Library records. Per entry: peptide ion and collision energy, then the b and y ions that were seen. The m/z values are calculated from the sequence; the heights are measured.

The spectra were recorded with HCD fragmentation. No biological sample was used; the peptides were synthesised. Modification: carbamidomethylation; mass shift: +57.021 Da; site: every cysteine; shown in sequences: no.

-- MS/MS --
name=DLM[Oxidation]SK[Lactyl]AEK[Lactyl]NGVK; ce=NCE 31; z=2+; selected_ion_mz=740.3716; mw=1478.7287
Peak m/z | Rel. Int. % | annotation
:-: | :-: | :-:
147.113 | 34 | y1
229.118 | 32 | b2
246.181 | 6 | y2
303.203 | 20 | y3
376.154 | 54 | b3
417.246 | 25 | y4
463.186 | 10 | b4
509.282 | 1 | y8 2+
532.252 | 1 | b8 2+
552.798 | 5 | y9 2+
589.274 | 1 | b9 2+
617.362 | 32 | y5
626.316 | 26 | y10 2+
663.302 | 8 | b5
682.858 | 4 | y11 2+
734.339 | 5 | b6
746.404 | 49 | y6
817.441 | 100 | y7
863.382 | 2 | b7
1017.557 | 28 | y8
1104.589 | 89 | y9
1177.541 | 1 | b9
1234.562 | 4 | b10
1251.625 | 9 | y10

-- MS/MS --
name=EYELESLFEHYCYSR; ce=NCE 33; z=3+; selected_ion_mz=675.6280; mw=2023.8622
Peak m/z | Rel. Int. % | annotation
:-: | :-: | :-:
175.119 | 55 | y1
262.151 | 12 | y2
293.113 | 23 | b2
422.156 | 8 | b3
425.214 | 12 | y3
443.187 | 41 | y6 2+
507.709 | 12 | y7 2+
581.243 | 45 | y8 2+
585.245 | 52 | y4
637.785 | 23 | y9 2+
681.301 | 65 | y10 2+
745.822 | 41 | y11 2+
748.308 | 100 | y5
802.364 | 29 | y12 2+
866.885 | 17 | y13 2+
885.367 | 95 | y6
1014.410 | 77 | y7
1161.478 | 79 | y8
1274.562 | 12 | y9
1361.594 | 15 | y10
1490.637 | 6 | y11

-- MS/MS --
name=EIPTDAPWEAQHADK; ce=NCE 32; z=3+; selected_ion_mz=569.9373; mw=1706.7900
Peak m/z | Rel. Int. % | annotation
:-: | :-: | :-:
147.113 | 100 | y1
235.622 | 5 | y4 2+
243.134 | 65 | b2
333.177 | 44 | y3
335.169 | 26 | y6 2+
470.236 | 23 | y4
492.730 | 3 | y8 2+
541.257 | 93 | y9 2+
556.261 | 8 | b5
576.775 | 29 | y10 2+
598.294 | 10 | y5
669.331 | 69 | y6
684.813 | 18 | y12 2+
781.350 | 5 | b14 2+
798.374 | 35 | y7
984.453 | 12 | y8
1081.506 | 69 | y9
1152.543 | 30 | y10
1267.570 | 16 | y11
1368.618 | 5 | y12

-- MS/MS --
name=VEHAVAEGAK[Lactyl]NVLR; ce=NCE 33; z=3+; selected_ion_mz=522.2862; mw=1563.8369
Peak m/z | Rel. Int. % | annotation
:-: | :-: | :-:
175.119 | 43 | y1
219.111 | 2 | b4 2+
229.118 | 3 | b2
268.645 | 1 | b5 2+
288.203 | 28 | y2
304.164 | 1 | b6 2+
351.219 | 12 | y5 2+
366.177 | 19 | b3
368.685 | 1 | b7 2+
386.737 | 2 | y6 2+
387.271 | 24 | y3
397.196 | 1 | b8 2+
415.248 | 2 | y7 2+
437.214 | 39 | b4
501.314 | 100 | y4
536.283 | 35 | b5
607.320 | 22 | b6
639.328 | 1 | b12 2+
701.430 | 63 | y5
736.362 | 12 | b7
772.468 | 13 | y6
793.384 | 21 | b8
829.489 | 28 | y7
864.421 | 17 | b9
958.532 | 3 | y8
1029.569 | 1 | y9
1064.537 | 2 | b10
1178.580 | 2 | b11

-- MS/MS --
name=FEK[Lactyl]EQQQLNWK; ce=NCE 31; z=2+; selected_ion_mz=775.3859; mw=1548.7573
Peak m/z | Rel. Int. % | annotation
:-: | :-: | :-:
147.113 | 56 | y1
277.118 | 52 | b2
333.192 | 99 | y2
367.671 | 3 | b5 2+
408.722 | 1 | y6 2+
431.701 | 4 | b6 2+
447.235 | 100 | y3
472.751 | 5 | y7 2+
477.234 | 90 | b3
537.272 | 8 | y8 2+
560.319 | 64 | y4
606.277 | 18 | b4
609.293 | 5 | b9 2+
637.330 | 19 | y9 2+
688.378 | 38 | y5
702.333 | 5 | b10 2+
734.336 | 15 | b5
816.436 | 37 | y6
862.394 | 7 | b6
944.495 | 59 | y7
990.453 | 16 | b7
1073.537 | 69 | y8
1103.537 | 5 | b8
1273.654 | 37 | y9
1402.696 | 13 | y10
1403.659 | 5 | b10

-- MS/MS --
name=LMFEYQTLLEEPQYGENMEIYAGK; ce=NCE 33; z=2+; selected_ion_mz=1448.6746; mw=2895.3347
Peak m/z | Rel. Int. % | annotation
:-: | :-: | :-:
147.113 | 18 | y1
204.134 | 41 | y2
245.132 | 51 | b2
275.171 | 46 | y3
438.235 | 99 | y4
521.243 | 50 | b4
551.319 | 28 | y5
680.361 | 32 | y6
925.445 | 32 | y8
1111.509 | 48 | y10
1499.683 | 100 | y13

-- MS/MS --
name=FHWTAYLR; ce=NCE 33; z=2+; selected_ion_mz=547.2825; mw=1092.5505
Peak m/z | Rel. Int. % | annotation
:-: | :-: | :-:
175.119 | 15 | y1
285.135 | 67 | b2
288.203 | 2 | y2
451.266 | 2 | y3
471.214 | 9 | b3
473.748 | 17 | y7 2+
522.303 | 7 | y4
623.351 | 37 | y5
809.430 | 100 | y6
946.489 | 2 | y7

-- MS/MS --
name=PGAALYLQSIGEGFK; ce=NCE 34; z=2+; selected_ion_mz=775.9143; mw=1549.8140
Peak m/z | Rel. Int. % | annotation
:-: | :-: | :-:
147.113 | 29 | y1
155.081 | 43 | b2
226.119 | 79 | b3
294.181 | 11 | y2
297.156 | 100 | b4
351.203 | 27 | y3
410.240 | 32 | b5
480.245 | 4 | y4
537.267 | 47 | y5
573.303 | 15 | b6
650.351 | 17 | y6
686.387 | 5 | b7
737.383 | 43 | y7
865.441 | 23 | y8
978.525 | 52 | y9
1141.589 | 59 | y10
1254.673 | 27 | y11
1325.710 | 11 | y12
1453.769 | 10 | y14

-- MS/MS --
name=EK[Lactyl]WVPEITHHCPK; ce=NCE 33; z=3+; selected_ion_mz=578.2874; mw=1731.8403
Peak m/z | Rel. Int. % | annotation
:-: | :-: | :-:
147.113 | 19 | y1
244.166 | 100 | y2
330.166 | 84 | b2
404.196 | 2 | y3
516.245 | 35 | b3
541.255 | 2 | y4
615.314 | 14 | b4
678.314 | 3 | y5

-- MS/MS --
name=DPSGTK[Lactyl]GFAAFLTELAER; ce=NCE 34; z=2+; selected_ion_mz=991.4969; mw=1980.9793
Peak m/z | Rel. Int. % | annotation
:-: | :-: | :-:
175.119 | 24 | y1
213.087 | 6 | b2
300.119 | 3 | b3
458.188 | 8 | b5
488.283 | 4 | y4
658.304 | 4 | b6
715.326 | 6 | b7
718.373 | 7 | y6
831.457 | 100 | y7
978.525 | 9 | y8
1049.563 | 13 | y9
1120.600 | 16 | y10
1267.668 | 14 | y11
1324.690 | 30 | y12
1524.806 | 11 | y13

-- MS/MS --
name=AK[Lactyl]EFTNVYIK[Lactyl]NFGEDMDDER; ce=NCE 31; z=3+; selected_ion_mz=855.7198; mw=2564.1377
Peak m/z | Rel. Int. % | annotation
:-: | :-: | :-:
175.119 | 31 | y1
272.160 | 54 | b2
304.162 | 75 | y2
382.185 | 3 | b6 2+
390.645 | 1 | y6 2+
401.203 | 35 | b3
419.188 | 26 | y3
431.719 | 4 | b7 2+
513.251 | 2 | b8 2+
534.215 | 14 | y4
548.271 | 11 | b4
557.211 | 3 | y9 2+
569.793 | 2 | b9 2+
649.319 | 6 | b5
665.256 | 32 | y5
669.851 | 1 | b10 2+
714.291 | 3 | y11 2+
726.872 | 1 | b11 2+
763.362 | 26 | b6
770.833 | 1 | y12 2+
780.283 | 36 | y6
800.406 | 2 | b12 2+
852.365 | 1 | y13 2+
862.430 | 58 | b7
909.325 | 18 | y7
950.952 | 1 | b15 2+
966.347 | 100 | y8
1016.472 | 1 | b16 2+
1025.494 | 15 | b8
1113.415 | 35 | y9
1131.499 | 1 | b18 2+
1138.578 | 9 | b9
1227.458 | 54 | y10
1338.694 | 1 | b10
1427.574 | 26 | y11
1452.737 | 1 | b11
1540.658 | 7 | y12
1703.722 | 2 | y13